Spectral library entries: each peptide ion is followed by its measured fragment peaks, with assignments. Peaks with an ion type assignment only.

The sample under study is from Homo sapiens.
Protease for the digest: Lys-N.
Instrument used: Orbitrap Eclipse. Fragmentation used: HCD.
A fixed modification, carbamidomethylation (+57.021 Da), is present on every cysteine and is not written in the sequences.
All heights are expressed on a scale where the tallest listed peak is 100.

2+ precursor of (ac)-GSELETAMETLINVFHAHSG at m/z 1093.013
187.071 8 b(2)
199.071 12 int. SE-18
217.082 7 int. SE
243.133 15 int. EL
298.103 62 b(3)-18
300.129 14 y(3)
316.113 100 b(3)
326.171 10 int. LET-18
344.181 6 int. LET
371.167 10 y(4)
401.202 10 a(4)
411.185 6 b(4)-18
429.197 86 b(4)
508.225 30 y(5)
540.229 6 b(5)-18
558.240 39 b(5)
641.276 54 b(6)-18
655.293 32 y(6)
659.286 23 b(6)
712.314 78 b(7)-18
730.324 17 b(7)
754.362 12 y(7)
861.368 10 b(8)
868.403 41 y(8)
981.489 32 y(9)
1195.620 32 y(11)
1306.649 8 y(12)-18
1324.662 34 y(12)
1455.705 44 y(13)
1526.742 28 y(14)
1627.793 25 y(15)
1628.788 27 y(15) iso1
ID confidence: almost certain

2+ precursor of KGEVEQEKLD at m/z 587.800
186.124 10 b(2)
247.129 36 y(2)
258.108 8 int. EQ
315.166 15 b(3)
375.224 23 y(3)
414.234 21 b(4)
464.739 9 b(8)^2
504.266 15 y(4)
512.276 32 b(9)-18^2
521.281 75 b(9)^2
543.279 17 b(5)
578.799 18 precursor-18^2
579.289 40 precursor-17^2
632.322 8 y(5)
654.304 13 b(6)-17
671.336 31 b(6)
761.367 14 y(6)
772.386 13 a(7)
782.369 11 b(7)-18
783.348 32 b(7)-17
800.378 100 b(7)
860.441 10 y(7)
911.453 8 b(8)-17
928.473 72 b(8)
1046.502 39 y(9)
ID confidence: almost certain

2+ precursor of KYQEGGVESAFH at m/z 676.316
120.081 14 imm. F
136.076 15 imm. Y
156.076 100 y(1)
303.145 28 y(2)
461.212 15 y(4)
803.369 21 y(8)
932.408 19 y(9)
1196.554 13 b(11)
1223.536 11 y(11)
ID confidence: almost certain

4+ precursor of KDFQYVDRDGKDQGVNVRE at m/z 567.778
120.081 35 imm. F
136.075 27 imm. Y
227.102 51 b(2)-17
517.272 100 y(4)
563.523 78 precursor-17^4
563.773 84 precursor-17^4 iso1
616.339 33 y(5)
673.362 95 y(6)
675.665 27 y(17)^3
714.006 57 y(18)^3
784.390 22 y(7)-17
793.898 46 y(14)^2
801.420 35 y(7)
866.914 21 y(15)-17^2
875.431 88 y(15)^2
930.941 23 y(16)-17^2
939.452 24 y(16)^2
ID confidence: almost certain